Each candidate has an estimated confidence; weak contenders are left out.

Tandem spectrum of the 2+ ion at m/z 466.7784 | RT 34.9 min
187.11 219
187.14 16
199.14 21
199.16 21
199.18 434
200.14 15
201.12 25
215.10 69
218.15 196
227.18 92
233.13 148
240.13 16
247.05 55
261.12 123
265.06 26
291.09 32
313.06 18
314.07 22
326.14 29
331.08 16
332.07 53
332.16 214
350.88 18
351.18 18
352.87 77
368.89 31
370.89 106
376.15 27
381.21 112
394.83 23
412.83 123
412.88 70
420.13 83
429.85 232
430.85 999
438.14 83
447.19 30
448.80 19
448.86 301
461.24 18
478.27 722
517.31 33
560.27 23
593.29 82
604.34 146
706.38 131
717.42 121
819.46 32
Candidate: LLIDPYAK, probability 99%
Modifications: none
Monoisotopic mass: 931.5379 Da
Cleavages seen: 6 of 7
Neutral mass: 931.542 Da
Ion assignments:
  199.18 a2
  200.14 y2-H2O
  201.12 y2-NH3
  218.15 y2
  227.18 b2
  332.16 internal PYA
  376.15 internal DPY
  381.21 y3
  447.19 internal DPYA
  461.24 y4-NH3
  478.27 y4
  593.29 y5
  706.38 y6
  819.46 y7

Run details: The sample was digested using trypsin. The spectra come from Q Exactive, and fragmentation was by HCD.